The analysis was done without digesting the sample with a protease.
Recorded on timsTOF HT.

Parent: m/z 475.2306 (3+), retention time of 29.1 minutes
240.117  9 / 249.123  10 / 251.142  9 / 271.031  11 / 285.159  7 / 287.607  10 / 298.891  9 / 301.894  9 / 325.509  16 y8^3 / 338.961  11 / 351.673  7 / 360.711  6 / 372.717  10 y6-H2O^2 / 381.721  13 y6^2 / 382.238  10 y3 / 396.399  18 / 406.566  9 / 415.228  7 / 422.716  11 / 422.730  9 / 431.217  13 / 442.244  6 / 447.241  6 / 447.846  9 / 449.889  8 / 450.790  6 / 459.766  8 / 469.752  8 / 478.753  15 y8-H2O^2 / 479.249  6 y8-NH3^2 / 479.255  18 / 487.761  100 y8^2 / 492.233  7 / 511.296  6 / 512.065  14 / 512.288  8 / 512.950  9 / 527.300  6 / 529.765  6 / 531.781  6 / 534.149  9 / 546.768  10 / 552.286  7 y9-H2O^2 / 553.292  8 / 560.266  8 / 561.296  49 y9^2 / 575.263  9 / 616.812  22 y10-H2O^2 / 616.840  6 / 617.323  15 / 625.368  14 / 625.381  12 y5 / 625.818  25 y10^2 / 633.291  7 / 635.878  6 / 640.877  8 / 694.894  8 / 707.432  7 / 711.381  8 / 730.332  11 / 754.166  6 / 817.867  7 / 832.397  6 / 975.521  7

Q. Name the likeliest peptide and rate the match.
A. (ac)-MEFPDHSRHLL
ID confidence: very high, 99%